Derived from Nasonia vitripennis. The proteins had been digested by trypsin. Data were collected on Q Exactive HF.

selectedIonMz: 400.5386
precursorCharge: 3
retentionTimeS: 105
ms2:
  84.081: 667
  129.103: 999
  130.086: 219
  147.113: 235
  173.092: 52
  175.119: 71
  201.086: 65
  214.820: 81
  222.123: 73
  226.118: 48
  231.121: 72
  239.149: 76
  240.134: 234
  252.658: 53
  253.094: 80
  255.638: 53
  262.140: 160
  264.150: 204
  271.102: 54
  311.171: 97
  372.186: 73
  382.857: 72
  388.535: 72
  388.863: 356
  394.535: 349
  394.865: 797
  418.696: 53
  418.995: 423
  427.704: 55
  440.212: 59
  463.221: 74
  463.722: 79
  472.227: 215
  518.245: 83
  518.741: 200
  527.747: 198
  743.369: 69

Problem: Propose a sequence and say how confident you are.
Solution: QKAETDKHDK - confident

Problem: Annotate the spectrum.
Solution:
* 147.113 = y1
* 262.140 = y2
* 264.150 = y4++
* 743.369 = y6
* 372.186 = y6++
* 472.227 = y8++
* 129.103 = y1-H2O
* 130.086 = y1-NH3
* 255.638 = y4-NH3++
* 427.704 = y7-H2O++
* 463.221 = y8-H2O++
* 239.149 = b2-H2O
* 240.134 = b2-NH3
* 311.171 = b3-NH3
* 440.212 = b4-NH3
* 518.245 = b9-H2O++
* 518.741 = b9-NH3++
* 394.535 = parent-H2O+++
* 394.865 = parent-NH3+++
* 173.092 = internal AE-CO
* 201.086 = internal AE
* 253.094 = internal HD
* 84.081 = imm K-NH3
* 463.722 = y8-H2O++ isotope